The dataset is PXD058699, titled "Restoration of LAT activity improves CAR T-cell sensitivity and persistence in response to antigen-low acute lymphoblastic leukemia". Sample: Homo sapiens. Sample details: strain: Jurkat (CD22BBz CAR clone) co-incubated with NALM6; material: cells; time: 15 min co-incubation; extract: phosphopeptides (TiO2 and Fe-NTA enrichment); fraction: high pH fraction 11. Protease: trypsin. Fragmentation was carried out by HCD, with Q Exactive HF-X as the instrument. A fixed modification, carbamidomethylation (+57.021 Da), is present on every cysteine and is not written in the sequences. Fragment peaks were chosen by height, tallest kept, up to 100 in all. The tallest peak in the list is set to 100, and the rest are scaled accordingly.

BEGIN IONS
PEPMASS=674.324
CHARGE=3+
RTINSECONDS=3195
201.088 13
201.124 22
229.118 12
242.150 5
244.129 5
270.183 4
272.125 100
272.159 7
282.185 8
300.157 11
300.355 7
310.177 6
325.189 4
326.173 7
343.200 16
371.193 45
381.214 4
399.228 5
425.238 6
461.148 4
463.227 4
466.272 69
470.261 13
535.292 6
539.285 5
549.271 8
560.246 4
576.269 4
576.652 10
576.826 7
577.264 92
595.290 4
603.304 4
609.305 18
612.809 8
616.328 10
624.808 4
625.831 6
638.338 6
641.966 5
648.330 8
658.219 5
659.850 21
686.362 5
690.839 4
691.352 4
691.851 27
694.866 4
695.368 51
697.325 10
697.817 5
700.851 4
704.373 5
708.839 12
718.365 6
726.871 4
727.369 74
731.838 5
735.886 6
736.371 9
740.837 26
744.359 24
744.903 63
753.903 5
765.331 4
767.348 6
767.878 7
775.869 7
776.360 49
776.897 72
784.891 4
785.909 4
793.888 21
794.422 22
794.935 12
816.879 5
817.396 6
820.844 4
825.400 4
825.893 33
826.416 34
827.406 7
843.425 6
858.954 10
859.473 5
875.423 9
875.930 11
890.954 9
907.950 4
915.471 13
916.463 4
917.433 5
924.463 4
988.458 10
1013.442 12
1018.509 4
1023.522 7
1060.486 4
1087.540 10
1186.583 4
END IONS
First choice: AAEVVASAM(ox)R(+6)PGPES(ph)PSTR(+6) (secure)
Modifications: oxidation on M9, a heavy SILAC label on R10, phosphorylation on S15 and a heavy SILAC label on R19
Explained intensity: 55%
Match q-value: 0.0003
From protein: Isoform 2 of AP-4 complex accessory subunit Tepsin (TEPSIN, Q96N21-2)
Location: 37-55
Organism: Homo sapiens
Precursor neutral mass: 2019.950 Da
Residues whose order the peaks leave open: A1-E3, A8-R10, P11-S15, P16-S17, T18-R19
Interpreted peaks: internal-AE at 201.09; internal-EV-CO at 201.12; internal-EV at 229.12; a3 at 244.13; internal-VVA at 270.18; b3 at 272.13; y2 at 282.19; internal-AEV at 300.16; a4 at 343.20; b4 at 371.19; y4 at 466.27; b5 at 470.26; y5-H3PO4 at 535.29; y11-H3PO4++ at 612.81; y12-H3PO4++ at 648.33; y13-H3PO4++ at 691.85; y12++ at 697.33; y13-CH4SO++ at 708.84; y14-H3PO4++ at 727.37; y13-H2O++ at 731.84; y13++ at 740.84; y14-CH4SO++ at 744.36; y14-H2O++ at 767.35; y14++ at 776.36; y15-H3PO4++ at 776.90; y15-CH4SO++ at 793.89; y15-H2O++ at 816.88; y15++ at 825.89; y16-CH4SO++ at 843.43; y16++ at 875.42; y16++ M+1 at 875.93; y17-H3PO4++ at 890.95; y9-H3PO4 at 915.47; y9 at 1013.44